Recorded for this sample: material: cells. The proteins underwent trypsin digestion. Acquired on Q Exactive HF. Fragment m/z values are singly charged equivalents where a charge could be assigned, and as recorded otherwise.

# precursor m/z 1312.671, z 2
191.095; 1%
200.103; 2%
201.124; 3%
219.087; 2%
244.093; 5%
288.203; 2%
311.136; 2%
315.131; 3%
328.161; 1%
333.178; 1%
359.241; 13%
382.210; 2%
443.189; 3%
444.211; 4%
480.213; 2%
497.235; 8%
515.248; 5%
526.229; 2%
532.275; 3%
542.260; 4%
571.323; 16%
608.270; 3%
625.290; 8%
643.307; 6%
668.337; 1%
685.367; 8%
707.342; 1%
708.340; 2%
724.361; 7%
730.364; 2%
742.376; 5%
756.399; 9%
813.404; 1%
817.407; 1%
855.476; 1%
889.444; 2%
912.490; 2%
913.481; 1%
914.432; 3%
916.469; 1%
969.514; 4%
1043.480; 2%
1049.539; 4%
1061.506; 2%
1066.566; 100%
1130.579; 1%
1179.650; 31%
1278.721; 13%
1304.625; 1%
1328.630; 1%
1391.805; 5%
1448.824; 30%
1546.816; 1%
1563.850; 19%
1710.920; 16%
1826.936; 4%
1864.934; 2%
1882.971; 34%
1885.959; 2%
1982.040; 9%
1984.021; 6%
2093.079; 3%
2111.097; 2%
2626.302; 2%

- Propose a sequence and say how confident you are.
  TVDQAQVGDFDGLVLPGGVANPDALR 99%

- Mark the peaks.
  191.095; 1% ?
200.103; 2% internal QA
201.124; 3% b2+
219.087; 2% ?
244.093; 5% internal DQ
288.203; 2% y2+
311.136; 2% ?
315.131; 3% internal DQA
328.161; 1% internal QAQ
333.178; 1% ?
359.241; 13% y3+
382.210; 2% internal VANP
443.189; 3% internal DQAQ
444.211; 4% b4+
480.213; 2% ?
497.235; 8% b5-H2O+
515.248; 5% b5+
526.229; 2% ?
532.275; 3% ?
542.260; 4% ?
571.323; 16% y5+
608.270; 3% ?
625.290; 8% b6-H2O+
643.307; 6% b6+
668.337; 1% y6-NH3+
685.367; 8% y6+
707.342; 1% ?
708.340; 2% ?
724.361; 7% b7-H2O+
730.364; 2% ?
742.376; 5% b7+
756.399; 9% y7+
813.404; 1% ?
817.407; 1% ?
855.476; 1% y8+
889.444; 2% ?
912.490; 2% y9+
913.481; 1% y18++
914.432; 3% b9+
916.469; 1% ?
969.514; 4% y10+
1043.480; 2% b10-H2O+
1049.539; 4% y11-NH3+
1061.506; 2% ?
1066.566; 100% y11+
1130.579; 1% ?
1179.650; 31% y12+
1278.721; 13% y13+
1304.625; 1% ?
1328.630; 1% b13-H2O+
1391.805; 5% y14+
1448.824; 30% y15+
1546.816; 1% y16-NH3+
1563.850; 19% y16+
1710.920; 16% y17+
1826.936; 4% ?
1864.934; 2% ?
1882.971; 34% y19+
1885.959; 2% ?
1982.040; 9% y20+
1984.021; 6% ?
2093.079; 3% y21-NH3+
2111.097; 2% ?
2626.302; 2% ?